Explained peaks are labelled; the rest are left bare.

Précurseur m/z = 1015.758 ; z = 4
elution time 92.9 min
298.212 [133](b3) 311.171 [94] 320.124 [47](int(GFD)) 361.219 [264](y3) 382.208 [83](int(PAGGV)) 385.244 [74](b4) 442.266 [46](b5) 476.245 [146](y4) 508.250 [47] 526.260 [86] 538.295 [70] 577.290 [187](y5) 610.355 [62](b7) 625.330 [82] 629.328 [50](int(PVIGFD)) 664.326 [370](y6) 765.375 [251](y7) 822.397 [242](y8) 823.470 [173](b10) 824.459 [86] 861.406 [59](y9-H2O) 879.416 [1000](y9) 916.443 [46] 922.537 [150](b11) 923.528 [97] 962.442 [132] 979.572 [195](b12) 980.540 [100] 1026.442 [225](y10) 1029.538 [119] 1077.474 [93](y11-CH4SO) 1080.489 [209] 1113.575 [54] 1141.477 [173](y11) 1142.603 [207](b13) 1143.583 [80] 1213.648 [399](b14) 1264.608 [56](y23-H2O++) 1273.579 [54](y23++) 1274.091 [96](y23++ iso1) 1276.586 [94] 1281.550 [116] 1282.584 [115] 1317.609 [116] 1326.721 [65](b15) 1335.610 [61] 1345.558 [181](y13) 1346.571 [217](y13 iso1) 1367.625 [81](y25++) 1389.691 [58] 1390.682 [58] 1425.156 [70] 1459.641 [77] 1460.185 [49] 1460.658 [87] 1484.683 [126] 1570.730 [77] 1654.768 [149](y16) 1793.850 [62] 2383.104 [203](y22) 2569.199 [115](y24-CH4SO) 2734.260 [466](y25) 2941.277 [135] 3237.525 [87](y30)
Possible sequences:
1. AILSGPAGGVVGYAITSYDENTRIPVIGFDM(+15.99)GGTSTDVSR | confident
Modifications: oxidation on M31
Chemical formula: C176H279N47O61S
Calculated monoisotopic mass: 4058.9895 Da
Explained intensity: 71%
Backbone bonds with an ion: 23 of 39
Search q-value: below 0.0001
Protein: 5-oxoprolinase (SMACR_03136, A0A8S8ZXX1)
Residues: 315-354
Species: Sordaria macrospora
Residues whose order the peaks leave open: A1-L3, P6-A7, G8-V10, T16-S17, D19-I24, P25-I27, G28-F29, V38-R40

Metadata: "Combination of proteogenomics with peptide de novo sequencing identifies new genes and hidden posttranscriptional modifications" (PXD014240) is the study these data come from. Sample from Sordaria macrospora. Sample conditions: strain: R19027 (wild type); genotype: wild type; genome: PRJNA391581; material: mycelium; time: 7 days; medium: BMM liquid medium; method: trypsin digestion, pH 8. Enzyme: trypsin.